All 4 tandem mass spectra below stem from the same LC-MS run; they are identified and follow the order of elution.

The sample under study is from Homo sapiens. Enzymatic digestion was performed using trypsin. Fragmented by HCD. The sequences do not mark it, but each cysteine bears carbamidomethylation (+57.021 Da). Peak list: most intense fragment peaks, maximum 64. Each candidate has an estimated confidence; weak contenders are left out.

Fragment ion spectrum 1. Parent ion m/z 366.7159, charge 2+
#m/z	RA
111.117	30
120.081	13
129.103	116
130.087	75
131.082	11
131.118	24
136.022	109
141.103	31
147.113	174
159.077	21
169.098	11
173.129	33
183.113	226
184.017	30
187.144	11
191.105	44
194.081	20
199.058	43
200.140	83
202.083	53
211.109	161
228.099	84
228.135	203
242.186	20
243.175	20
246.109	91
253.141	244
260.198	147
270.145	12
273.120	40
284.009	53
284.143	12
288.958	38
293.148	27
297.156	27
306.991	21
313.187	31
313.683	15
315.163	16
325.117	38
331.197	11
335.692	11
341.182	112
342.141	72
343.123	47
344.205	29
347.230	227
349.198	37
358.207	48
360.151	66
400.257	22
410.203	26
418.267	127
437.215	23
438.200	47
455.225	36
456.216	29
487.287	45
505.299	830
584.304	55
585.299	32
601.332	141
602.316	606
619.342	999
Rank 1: LNSASLK
Match probability: 99%
Close rivals: -
Fragment annotation:
ion	m/z
y1-H2O	129.103
y1-NH3	130.087
internal SA-CO	131.082
y1	147.113
internal SA	159.077
a2	200.140
internal NS	202.083
b2-NH3	211.109
internal SAS-H2O	228.099
b2	228.135
y2-H2O	242.186
internal SAS	246.109
y2	260.198
internal NSA	273.120
b3-H2O	297.156
b3	315.163
y3	347.230
precursor-NH3++	358.207
internal NSAS	360.151
y4-H2O	400.257
y4	418.267
b5-H2O	455.225
y5-H2O	487.287
y5	505.299
y6-H2O	601.332
y6-NH3	602.316
y6	619.342

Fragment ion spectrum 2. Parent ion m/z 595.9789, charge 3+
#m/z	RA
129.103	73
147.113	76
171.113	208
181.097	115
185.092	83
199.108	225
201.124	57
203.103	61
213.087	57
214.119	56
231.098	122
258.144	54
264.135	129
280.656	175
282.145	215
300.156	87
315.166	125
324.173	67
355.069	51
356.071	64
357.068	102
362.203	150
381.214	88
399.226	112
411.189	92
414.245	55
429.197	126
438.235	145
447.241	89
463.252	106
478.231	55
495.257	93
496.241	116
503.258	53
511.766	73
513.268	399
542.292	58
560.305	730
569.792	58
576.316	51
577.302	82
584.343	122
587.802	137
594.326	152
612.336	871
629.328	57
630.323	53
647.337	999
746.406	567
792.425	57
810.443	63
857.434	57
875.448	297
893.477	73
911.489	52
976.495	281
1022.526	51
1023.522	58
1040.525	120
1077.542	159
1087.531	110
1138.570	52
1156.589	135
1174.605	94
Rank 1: PTTVNVPTTEVSPTSQK
Match probability: 99%
Close rivals: -
Fragment annotation:
ion	m/z
y1-H2O	129.103
y1	147.113
a2	171.113
b2-H2O	181.097
internal SP	185.092
b2	199.108
internal TV	201.124
internal TT	203.103
internal TE-H2O	213.087
internal VN	214.119
internal TE	231.098
y2-NH3	258.144
y5++	280.656
b3-H2O	282.145
b3	300.156
y6-H2O++	315.166
y6++	324.173
y3	362.203
b4-H2O	381.214
b4	399.226
internal PTTE	429.197
y4	463.252
b5-H2O	495.257
b5-NH3	496.241
b5	513.268
y5-H2O	542.292
y5	560.305
a6	584.343
y11++	587.802
b6-H2O	594.326
b6	612.336
y6-H2O	629.328
y6	647.337
y7	746.406
b8-H2O	792.425
b8	810.443
y8-H2O	857.434
y8	875.448
b9-H2O	893.477
b9	911.489
y9	976.495
b10-H2O	1022.526
b10-H2O isotope	1023.522
b10	1040.525
y10	1077.542
y11-H2O	1156.589
y11	1174.605

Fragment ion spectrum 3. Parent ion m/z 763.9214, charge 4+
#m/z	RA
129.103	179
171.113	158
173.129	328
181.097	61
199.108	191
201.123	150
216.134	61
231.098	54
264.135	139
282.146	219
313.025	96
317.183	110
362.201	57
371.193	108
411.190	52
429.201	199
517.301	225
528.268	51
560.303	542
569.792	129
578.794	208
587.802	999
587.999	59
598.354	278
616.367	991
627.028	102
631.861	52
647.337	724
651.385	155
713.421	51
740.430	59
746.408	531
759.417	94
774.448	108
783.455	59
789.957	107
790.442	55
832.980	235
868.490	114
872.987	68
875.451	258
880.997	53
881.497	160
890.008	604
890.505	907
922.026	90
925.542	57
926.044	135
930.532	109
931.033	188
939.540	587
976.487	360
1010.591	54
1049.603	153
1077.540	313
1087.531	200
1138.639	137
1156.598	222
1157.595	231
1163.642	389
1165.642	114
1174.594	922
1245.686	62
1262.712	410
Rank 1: SLTSKVPPTVQKPTTVNVPTTEVSPTSQK selected as M+1
Match probability: 90%
Close rivals: -
Fragment annotation:
ion	m/z
y1-H2O	129.103
internal PT-CO	171.113
a2	173.129
internal PT-H2O	181.097
internal PT	199.108
b2	201.123
internal SK	216.134
internal TE	231.098
internal TSK	317.183
y3	362.201
b4-H2O	371.193
internal PTTE	429.201
b5	517.301
internal PTTEV	528.268
y5	560.303
y11-H2O++	578.794
y11++	587.802
b6-H2O	598.354
b6	616.367
y6	647.337
internal PPTVQK	651.385
b7	713.421
y7	746.408
precursor-NH3++++	759.417
b15-H2O++	774.448
b15++	783.455
b16++	832.980
y8	875.451
b17-H2O++	880.997
b17-NH3++	881.497
b17++	890.008
b17++ isotope	890.505
b18-H2O++	930.532
b18-NH3++	931.033
b18++	939.540
y9	976.487
b10	1010.591
y10	1077.540
b11	1138.639
y11-H2O	1156.598
y11-H2O isotope	1157.595
y11	1174.594

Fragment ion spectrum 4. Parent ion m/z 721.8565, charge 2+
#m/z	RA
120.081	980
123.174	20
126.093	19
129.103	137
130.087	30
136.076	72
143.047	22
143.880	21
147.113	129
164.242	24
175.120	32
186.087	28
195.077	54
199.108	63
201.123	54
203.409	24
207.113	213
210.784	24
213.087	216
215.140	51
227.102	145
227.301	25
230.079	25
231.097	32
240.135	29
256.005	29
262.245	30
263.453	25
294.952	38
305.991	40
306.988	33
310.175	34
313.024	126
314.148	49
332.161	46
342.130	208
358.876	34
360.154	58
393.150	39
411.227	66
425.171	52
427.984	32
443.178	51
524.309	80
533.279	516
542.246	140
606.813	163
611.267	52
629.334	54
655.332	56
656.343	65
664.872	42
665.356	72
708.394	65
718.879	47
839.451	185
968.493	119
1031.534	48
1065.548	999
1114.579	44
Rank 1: [+42.0106]-TSFPEDTVITYK
Match probability: 99%
Close rivals: -
Fragment annotation:
ion	m/z
imm. F	120.081
y1-H2O	129.103
y1-NH3	130.087
imm. Y	136.076
y1	147.113
internal PE-CO	199.108
internal TV	201.123
b2-H2O	213.087
internal IT	215.140
internal PE	227.102
b2	231.097
y2	310.175
internal SFP-H2O	314.148
internal SFP	332.161
internal PED	342.130
b3-H2O	360.154
y3	411.227
internal PEDT	443.178
y4	524.309
y9++	533.279
internal PEDTV	542.246
y10++	606.813
internal PEDTVI	655.332
y7	839.451
y8	968.493
y9	1065.548